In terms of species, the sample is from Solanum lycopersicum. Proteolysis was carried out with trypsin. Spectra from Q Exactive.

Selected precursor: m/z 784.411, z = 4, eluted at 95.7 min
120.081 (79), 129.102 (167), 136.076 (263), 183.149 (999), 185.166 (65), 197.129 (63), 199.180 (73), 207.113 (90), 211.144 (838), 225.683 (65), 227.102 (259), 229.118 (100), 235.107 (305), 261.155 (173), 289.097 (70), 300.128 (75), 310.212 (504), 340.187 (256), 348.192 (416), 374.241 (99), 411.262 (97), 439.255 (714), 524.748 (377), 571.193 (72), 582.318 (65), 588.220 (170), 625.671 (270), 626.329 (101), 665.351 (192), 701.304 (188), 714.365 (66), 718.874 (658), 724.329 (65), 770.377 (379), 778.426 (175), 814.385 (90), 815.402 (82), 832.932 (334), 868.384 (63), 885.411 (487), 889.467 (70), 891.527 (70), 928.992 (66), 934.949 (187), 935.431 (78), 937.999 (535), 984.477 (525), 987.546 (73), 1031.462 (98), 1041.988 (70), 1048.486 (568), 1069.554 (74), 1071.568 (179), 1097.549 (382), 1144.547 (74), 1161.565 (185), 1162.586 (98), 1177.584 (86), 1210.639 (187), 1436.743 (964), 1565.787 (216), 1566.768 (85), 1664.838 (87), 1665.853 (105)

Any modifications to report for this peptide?
Yes, carbamidomethylation on C5.

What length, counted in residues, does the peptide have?
Peptide length = 28 residues.

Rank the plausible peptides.
  YAIIC[Carbamidomethyl]QQNGLVPIVEPEILVDGSHDINK - 0.99

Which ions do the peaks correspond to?
y1-H2O (129.102), imm. Y (136.076), int. PI-CO (183.149), int. VP (197.129), a2 (207.113), int. PI (211.144), int. EP (227.102), int. VE (229.118), b2 (235.107), y2 (261.155), int. C[Carbamidomethyl]Q (289.097), int. QNG (300.128), int. LVP (310.212), int. PEI (340.187), b3 (348.192), y3 (374.241), int. PIVE (439.255), y17^3 (625.671), y5 (626.329), int. PIVEPE (665.351), y13^2 (718.874), y7 (770.377), y15^2 (832.932), y8-NH3 (868.384), y8 (885.411), y16^2 (889.467), y17-H2O^2 (928.992), y17^2 (937.999), y9 (984.477), y18^2 (987.546), b9-NH3 (1031.462), b9 (1048.486), y10 (1097.549), b10-NH3 (1144.547), b10 (1161.565), y11 (1210.639), y13 (1436.743), y14 (1565.787), y15 (1664.838), y15 isotope (1665.853)